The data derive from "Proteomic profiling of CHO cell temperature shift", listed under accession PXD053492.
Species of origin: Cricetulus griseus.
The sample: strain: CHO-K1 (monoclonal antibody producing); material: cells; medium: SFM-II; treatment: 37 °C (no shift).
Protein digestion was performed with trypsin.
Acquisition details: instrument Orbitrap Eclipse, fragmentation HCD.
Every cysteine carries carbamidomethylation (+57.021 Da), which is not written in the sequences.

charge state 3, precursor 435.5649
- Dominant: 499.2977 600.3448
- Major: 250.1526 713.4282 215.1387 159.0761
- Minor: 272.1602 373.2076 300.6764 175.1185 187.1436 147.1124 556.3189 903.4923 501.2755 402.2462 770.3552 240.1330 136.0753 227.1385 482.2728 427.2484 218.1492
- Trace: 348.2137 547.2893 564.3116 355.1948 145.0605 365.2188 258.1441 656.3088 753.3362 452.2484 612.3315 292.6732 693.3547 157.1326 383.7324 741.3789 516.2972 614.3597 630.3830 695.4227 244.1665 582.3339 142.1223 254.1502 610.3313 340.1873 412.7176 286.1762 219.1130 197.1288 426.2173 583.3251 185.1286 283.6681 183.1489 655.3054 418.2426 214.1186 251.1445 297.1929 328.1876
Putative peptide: GSEKPLEQAFAK (prob. 0.90)
PTMs: none
Chemical formula: C58H93N15O19
Monoisotopic mass: 1303.6772 Da
Precursor error: -3.3 ppm
Matched intensity: 10%
Backbone bonds with an ion: 8 of 11
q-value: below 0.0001
Observed mass: 1303.673 Da
Peak labels:
ion	m/z
y1	147.1124
y8	903.4923
y2	218.1492
y5-NH3	547.2893
y5	564.3116
b2	145.0605
y3	365.2188
y8^2+	452.2484
b6	612.3315
y6	693.3547
b7	741.3789
y9^2+	516.2972
b8-H2O^2+	426.2173
y4-H2O	418.2426